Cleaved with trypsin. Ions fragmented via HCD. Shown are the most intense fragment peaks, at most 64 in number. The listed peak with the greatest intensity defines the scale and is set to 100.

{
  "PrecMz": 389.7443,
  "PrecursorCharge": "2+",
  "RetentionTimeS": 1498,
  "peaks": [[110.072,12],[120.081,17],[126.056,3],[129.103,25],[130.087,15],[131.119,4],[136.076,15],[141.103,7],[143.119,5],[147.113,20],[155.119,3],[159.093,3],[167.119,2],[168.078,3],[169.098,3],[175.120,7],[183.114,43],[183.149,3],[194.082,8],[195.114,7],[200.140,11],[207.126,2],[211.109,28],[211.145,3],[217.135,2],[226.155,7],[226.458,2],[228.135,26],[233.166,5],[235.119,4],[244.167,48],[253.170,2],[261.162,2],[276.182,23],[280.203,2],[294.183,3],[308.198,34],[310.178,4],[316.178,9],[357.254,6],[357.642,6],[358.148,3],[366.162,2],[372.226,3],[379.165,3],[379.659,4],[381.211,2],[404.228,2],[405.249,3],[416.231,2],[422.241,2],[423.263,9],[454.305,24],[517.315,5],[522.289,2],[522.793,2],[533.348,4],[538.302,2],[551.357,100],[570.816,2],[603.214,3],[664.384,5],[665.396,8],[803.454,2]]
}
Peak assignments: 129.103: y1-H2O+ | 130.087: y1-NH3+ | 147.113: y1+ | 167.119: internal PP-CO | 183.149: internal PL-CO | 195.114: internal PP | 200.140: a2+ | 211.109: b2-NH3+ | 211.145: internal PL | 226.155: y2-H2O+ | 228.135: b2+ | 244.167: y2+ | 276.182: y5++ | 308.198: internal PPL | 357.254: y3+ | 404.228: b4-H2O+ | 405.249: internal PPLP | 422.241: b4+ | 454.305: y4+ | 517.315: b5-H2O+ | 551.357: y5+ | 665.396: y6+
Proposed sequence: LNPPLPK (prob. 0.99)
Elemental formula: C37H63N9O9
Cleavages seen: 6 of 6
Precursor neutral mass: 777.474 Da